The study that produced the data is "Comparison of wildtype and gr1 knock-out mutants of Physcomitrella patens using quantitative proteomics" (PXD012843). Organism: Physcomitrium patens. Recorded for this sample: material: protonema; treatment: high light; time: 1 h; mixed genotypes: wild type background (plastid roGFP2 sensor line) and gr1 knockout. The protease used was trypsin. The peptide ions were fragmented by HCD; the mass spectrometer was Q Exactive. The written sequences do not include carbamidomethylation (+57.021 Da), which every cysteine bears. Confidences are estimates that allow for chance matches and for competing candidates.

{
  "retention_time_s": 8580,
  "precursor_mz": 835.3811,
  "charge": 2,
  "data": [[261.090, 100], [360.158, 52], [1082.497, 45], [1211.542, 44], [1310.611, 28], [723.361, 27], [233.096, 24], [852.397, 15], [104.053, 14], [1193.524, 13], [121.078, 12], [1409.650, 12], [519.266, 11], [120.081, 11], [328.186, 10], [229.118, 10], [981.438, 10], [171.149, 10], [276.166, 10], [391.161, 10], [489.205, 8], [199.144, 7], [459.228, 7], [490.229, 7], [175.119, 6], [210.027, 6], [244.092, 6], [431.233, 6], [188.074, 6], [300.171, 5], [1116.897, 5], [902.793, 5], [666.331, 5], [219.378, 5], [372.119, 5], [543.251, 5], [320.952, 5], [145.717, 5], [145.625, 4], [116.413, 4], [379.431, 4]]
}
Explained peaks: 175.12: y1 +R | 276.17: y2 +T | 519.27: y4 +GW | 666.33: y5 +F | 723.36: y6 +G | 852.40: y7 +E | 981.44: y8 +E | 1082.50: y9 +T | 1211.54: y10 +E | 1310.61: y11 +V | 1409.65: y12 +V | 261.09: b2 +ME | 360.16: b3 +V | 459.23: b4 +V | 1193.52: y10-H2O | 233.10: a2 | 431.23: a4 | 171.15: int. VV-CO | 199.14: int. VV | 229.12: int. EV | 328.19: int. EVV | 391.16: int. EGFG | 104.05: immonium M | 120.08: immonium F
Assignment: MEVVETEEGFGWTR
Confidence in the match: 0.99
Mods: none; Theoretical neutral mass: 1668.7454 Da; Protein: Rieske domain-containing protein (LOC112283070, A0A2K1KEX8); Position in protein: 233-246; Taxon: Physcomitrium patens; Observed mass: 1668.748 Da